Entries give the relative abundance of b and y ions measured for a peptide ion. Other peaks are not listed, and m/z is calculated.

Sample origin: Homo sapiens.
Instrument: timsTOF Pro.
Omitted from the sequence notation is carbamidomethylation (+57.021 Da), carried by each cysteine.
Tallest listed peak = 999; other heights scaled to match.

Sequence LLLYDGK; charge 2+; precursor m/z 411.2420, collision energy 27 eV
204.134	999	y2
319.161	320	y3
482.225	623	y4
595.309	610	y5
708.393	255	y6

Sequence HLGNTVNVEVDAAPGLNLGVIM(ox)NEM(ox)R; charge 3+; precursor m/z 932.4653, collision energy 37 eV
532.280	779	b10(2+)
547.770	716	y9(2+)
589.794	949	b11(2+)
625.312	999	b12(2+)
661.334	602	y11(2+)
712.275	559	y5
736.374	333	b7
738.371	425	y13(2+)
794.410	439	b16(2+)
835.442	992	b8
916.456	708	y17(2+)
936.484	623	b19(2+)
964.485	248	b9
981.449	418	y8
1063.553	928	b10
1094.533	397	y9
1237.621	468	b24(2+)
1320.654	539	b13
1321.660	369	y11
1378.682	411	y12

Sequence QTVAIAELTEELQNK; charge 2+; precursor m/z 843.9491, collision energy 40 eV
230.114	616	b2
329.182	999	b3
400.219	782	b4
513.303	849	b5
631.341	408	y5
713.383	616	b7
760.384	458	y6
826.467	691	b8
861.431	849	y7
974.515	841	y8
1056.557	425	b10
1103.558	366	y9
1174.595	483	y10
1287.679	191	y11

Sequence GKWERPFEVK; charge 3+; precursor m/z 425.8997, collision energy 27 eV
246.181	282	y2
329.177	380	b5(2+)
372.203	33	b3
452.748	362	y7(2+)
515.759	521	b8(2+)
522.292	315	y4
545.788	999	y8(2+)
619.345	297	y5
657.347	387	b5
754.399	145	b6
775.446	206	y6
901.468	181	b7
904.489	275	y7
1030.510	271	b8

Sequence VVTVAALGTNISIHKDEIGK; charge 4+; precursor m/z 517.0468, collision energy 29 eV
317.218	312	y3
561.288	376	y5
570.325	886	y10(2+)
627.346	971	y11(2+)
689.383	631	y6
706.381	949	y13(2+)
762.923	439	y14(2+)
798.441	666	y15(2+)
826.442	744	y7
833.960	999	y16(2+)
939.526	262	y8
1026.558	503	y9
1139.642	283	y10

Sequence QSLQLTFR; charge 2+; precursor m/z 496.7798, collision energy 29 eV
322.187	450	y2
329.182	622	b3
423.235	913	y3
536.319	999	y4
664.378	774	y5
777.462	390	y6
864.494	701	y7

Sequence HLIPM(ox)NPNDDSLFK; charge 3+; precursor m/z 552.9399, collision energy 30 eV
294.181	581	y2
364.234	643	b3
410.213	739	b7(2+)
468.227	568	y8(2+)
494.297	588	y4
608.323	999	b5
609.324	459	y5
722.365	424	b6
724.351	712	y6
838.394	383	y7
935.447	459	y8
1049.490	410	y9
1196.525	794	y10

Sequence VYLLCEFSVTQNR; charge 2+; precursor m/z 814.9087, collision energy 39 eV
263.139	318	b2
289.162	293	y2
376.223	662	b3
417.220	209	y3
489.307	261	b4
518.268	595	y4
617.337	329	y5
649.338	114	b5
704.369	741	y6
778.380	288	b6
851.437	621	y7
925.449	168	b7
980.480	690	y8
1012.481	84	b8
1111.549	217	b9
1140.510	999	y9
1253.594	117	y10
1366.678	52	y11

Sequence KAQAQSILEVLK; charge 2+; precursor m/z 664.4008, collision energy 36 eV
260.197	556	y2
328.198	999	b3
359.265	545	y3
488.308	313	y4
527.294	383	b5
614.326	416	b6
714.476	373	y6
727.410	535	b7
801.508	167	y7
840.494	394	b8
929.567	275	y8
969.536	443	b9
1000.604	124	y9
1068.605	400	b10
1181.689	508	b11
1199.699	248	y11

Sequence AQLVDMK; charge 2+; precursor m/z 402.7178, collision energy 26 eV
200.103	169	b2
278.153	739	y2
313.187	200	b3
393.180	999	y3
492.249	643	y4
527.282	219	b5
605.333	979	y5
733.391	147	y6

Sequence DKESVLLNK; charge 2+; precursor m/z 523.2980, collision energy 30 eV
244.129	463	b2
261.156	312	y2
373.172	342	b3
374.240	325	y3
460.204	251	b4
487.324	255	y4
559.272	205	b5
586.392	251	y5
672.356	600	b6
673.424	623	y6
785.440	566	b7
802.467	999	y7
899.483	80	b8

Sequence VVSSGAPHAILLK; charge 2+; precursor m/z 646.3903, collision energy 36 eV
373.281	524	y3
486.365	432	y4
501.267	398	b6
557.402	480	y5
694.461	669	y6
735.378	310	b8
791.514	388	y7
806.416	301	b9
862.551	238	y8
919.572	437	y9
1006.604	373	y10
1032.584	359	b11
1093.636	999	y11